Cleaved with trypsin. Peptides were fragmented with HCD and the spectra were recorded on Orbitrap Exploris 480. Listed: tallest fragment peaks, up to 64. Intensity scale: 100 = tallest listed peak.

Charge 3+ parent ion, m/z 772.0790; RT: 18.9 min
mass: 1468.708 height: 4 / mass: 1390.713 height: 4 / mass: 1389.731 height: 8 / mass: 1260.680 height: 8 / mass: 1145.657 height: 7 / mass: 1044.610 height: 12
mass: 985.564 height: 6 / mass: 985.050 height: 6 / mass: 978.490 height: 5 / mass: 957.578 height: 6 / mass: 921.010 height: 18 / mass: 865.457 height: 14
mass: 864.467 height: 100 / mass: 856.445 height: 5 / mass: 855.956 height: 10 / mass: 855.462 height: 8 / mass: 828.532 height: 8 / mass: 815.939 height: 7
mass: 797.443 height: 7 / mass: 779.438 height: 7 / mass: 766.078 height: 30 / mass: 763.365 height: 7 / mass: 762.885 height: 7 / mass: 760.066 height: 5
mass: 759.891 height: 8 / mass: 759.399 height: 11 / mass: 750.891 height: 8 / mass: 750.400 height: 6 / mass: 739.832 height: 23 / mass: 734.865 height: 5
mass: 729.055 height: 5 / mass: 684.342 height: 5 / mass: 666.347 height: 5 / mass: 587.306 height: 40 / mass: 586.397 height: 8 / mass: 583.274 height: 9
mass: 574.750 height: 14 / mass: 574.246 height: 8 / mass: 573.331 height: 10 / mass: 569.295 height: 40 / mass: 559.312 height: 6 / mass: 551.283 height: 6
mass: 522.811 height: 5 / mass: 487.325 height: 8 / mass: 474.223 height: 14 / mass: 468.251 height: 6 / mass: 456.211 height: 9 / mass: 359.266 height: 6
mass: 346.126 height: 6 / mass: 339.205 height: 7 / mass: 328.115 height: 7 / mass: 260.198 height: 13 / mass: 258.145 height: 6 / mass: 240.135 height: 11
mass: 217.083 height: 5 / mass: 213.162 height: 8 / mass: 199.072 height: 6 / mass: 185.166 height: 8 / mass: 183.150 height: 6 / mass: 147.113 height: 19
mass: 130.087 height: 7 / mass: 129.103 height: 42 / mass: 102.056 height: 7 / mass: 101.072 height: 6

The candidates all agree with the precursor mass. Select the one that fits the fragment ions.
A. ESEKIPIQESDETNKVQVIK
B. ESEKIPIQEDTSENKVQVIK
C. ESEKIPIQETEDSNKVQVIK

Candidate B, ESEKIPIQEDTSENKVQVIK.

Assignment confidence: 99%
Labelled peaks:
ion	m/z
immonium Q	101.072
a1	102.056
y1-H2O	129.103
y1-NH3	130.087
y1	147.113
internal-VI-CO	185.166
b2-H2O	199.072
internal-VI	213.162
b2	217.083
internal-EK-H2O	240.135
internal-EK	258.145
y2	260.198
b3-H2O	328.115
internal-PIQ	339.205
b3	346.126
y3	359.266
b4-H2O	456.211
internal-PIQE	468.251
b4	474.223
y4	487.325
y9++	522.811
a5	559.312
b5-H2O	569.295
y10++	573.331
internal-PIQED	583.274
y5	586.397
b5	587.306
b6-H2O	666.347
y13-H2O++	750.400
y13-NH3++	750.891
y13++	759.399
precursor-H2O+++	766.078
b7-H2O	779.438
b7	797.443
y14++	815.939
y7	828.532
y15-H2O++	855.462
y15-NH3++	855.956
y15++	864.467
y16++	921.010
y8	957.578
b17++	978.490
y17++	985.050
y9	1044.610
y10	1145.657
y11	1260.680
y12	1389.731